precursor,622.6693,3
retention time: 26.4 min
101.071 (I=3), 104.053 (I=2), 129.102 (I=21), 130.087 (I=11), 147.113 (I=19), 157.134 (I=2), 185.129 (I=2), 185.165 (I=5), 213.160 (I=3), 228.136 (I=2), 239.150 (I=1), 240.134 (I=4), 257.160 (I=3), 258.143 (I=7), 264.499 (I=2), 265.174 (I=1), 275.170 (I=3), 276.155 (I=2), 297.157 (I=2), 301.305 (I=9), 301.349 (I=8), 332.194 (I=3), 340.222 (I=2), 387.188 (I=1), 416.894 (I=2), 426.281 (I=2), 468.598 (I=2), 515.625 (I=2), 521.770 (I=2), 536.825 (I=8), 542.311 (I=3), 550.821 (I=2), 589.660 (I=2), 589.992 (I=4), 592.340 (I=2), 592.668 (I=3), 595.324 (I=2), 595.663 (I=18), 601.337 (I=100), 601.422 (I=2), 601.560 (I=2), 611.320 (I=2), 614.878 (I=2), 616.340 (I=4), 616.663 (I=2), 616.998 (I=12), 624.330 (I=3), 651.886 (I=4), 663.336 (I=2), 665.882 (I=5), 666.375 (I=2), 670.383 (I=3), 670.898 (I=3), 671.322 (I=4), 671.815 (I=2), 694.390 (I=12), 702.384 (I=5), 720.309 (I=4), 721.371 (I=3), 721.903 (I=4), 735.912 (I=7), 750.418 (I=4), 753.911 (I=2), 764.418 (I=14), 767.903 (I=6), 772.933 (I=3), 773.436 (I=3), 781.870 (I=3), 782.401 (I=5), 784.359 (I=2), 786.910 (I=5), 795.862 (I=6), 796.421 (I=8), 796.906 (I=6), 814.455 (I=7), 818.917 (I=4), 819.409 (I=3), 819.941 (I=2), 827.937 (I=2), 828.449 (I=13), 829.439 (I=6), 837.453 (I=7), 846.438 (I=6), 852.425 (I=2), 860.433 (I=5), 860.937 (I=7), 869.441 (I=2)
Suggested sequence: IVGRPRHQGVMVGM[Oxidation]GQK
Posterior probability: 90%
Other possibilities: IVGRPRHQGVM[Oxidation]VGMGQK [10%]
The fragments leave the site open.
Mass error: -0.8 ppm
Intensity explained: 51%
Backbone bonds with an ion: 10 of 16
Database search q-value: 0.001
Stretches of unproven order: I1-V2, G3-R4, P5-R6, H7-V10
Ions assigned, assuming the first:
imm Q 101.071
imm M 104.053
y1-H2O 129.102
y1-NH3 130.087
y1 147.113
a2 185.165
b2 213.160
y2-H2O 257.160
y2-NH3 258.143
y2 275.170
y3 332.194
b6^2 340.222
b4 426.281
b10-NH3^2 542.311
b10^2 550.821
precursor-CH4SO^3 601.337
b11^2 616.340
precursor-H2O^3 616.663
precursor-NH3^3 616.998
b12^2 665.882
b13^2 694.390
b14^2 767.903
b15^2 796.421
y15-NH3^2 818.917
b16^2 860.433
b16^2 iso1 860.937

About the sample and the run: Taxon: Mus musculus. Sample details: strain: C57BL/10J; extract: SDS lysate, MED FASP LysC and trypsin digest. The enzyme used for digestion was trypsin. MS instrument: Q Exactive HF | fragmentation: HCD.